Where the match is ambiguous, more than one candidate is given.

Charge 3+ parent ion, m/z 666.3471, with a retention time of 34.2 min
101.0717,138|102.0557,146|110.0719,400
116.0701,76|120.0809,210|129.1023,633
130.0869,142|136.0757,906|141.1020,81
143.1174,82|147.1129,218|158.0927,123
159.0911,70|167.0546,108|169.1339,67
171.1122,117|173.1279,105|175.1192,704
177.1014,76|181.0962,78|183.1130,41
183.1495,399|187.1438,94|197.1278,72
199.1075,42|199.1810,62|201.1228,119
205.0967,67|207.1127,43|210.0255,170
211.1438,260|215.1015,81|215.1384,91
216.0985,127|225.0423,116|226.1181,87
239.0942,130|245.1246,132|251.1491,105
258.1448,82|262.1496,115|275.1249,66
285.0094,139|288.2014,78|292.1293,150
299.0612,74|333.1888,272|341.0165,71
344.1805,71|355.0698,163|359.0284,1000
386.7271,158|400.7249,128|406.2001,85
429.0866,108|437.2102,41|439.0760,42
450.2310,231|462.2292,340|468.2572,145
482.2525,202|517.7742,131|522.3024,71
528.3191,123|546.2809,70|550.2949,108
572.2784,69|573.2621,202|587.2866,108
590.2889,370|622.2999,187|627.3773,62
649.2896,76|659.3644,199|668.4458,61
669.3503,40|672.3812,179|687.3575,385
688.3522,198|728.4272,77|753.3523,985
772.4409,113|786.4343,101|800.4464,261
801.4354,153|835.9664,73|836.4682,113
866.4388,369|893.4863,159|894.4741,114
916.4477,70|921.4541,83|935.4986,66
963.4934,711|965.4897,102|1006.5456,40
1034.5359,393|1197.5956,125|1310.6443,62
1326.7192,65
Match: LGELHHLYAPLYQEASR
ID confidence: 99%
Competing matches: n/a
Mods: none
Chemical formula: C91H137N25O26
Share of listed intensity explained: 54%
Bonds covered: 13 of 16
Order not fixed by the main ion series: L1-G2, E3-H5
Fragment assignments:
- Imm-Q, 101.0717
- Imm-E, 102.0557
- Imm-H, 110.0719
- Imm-Y, 136.0757
- a2, 143.1174
- y1-NH3, 158.0927
- b2, 171.1122
- y1, 175.1192
- int PL-CO, 183.1495
- int PL, 211.1438
- y2-NH3, 245.1246
- int LH, 251.1491
- y2, 262.1496
- int HH, 275.1249
- int YQ, 292.1293
- y3, 333.1888
- b6^2, 344.1805
- b7^2, 400.7249
- y4, 462.2292
- b8^2, 482.2525
- b9^2, 517.7742
- a5, 522.3024
- b5, 550.2949
- y5-H2O, 572.2784
- y5-NH3, 573.2621
- y5, 590.2889
- a6, 659.3644
- b6-H2O, 669.3503
- b6, 687.3575
- y6, 753.3523
- a7, 772.4409
- b7, 800.4464
- y7, 866.4388
- b8, 963.4934
- a9, 1006.5456
- b9, 1034.5359
- y10, 1197.5956

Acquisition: Sample organism: Homo sapiens. Recorded for this sample: material: ejaculated spermatozoa. Peptides were produced with trypsin as the protease. Frag. method: HCD.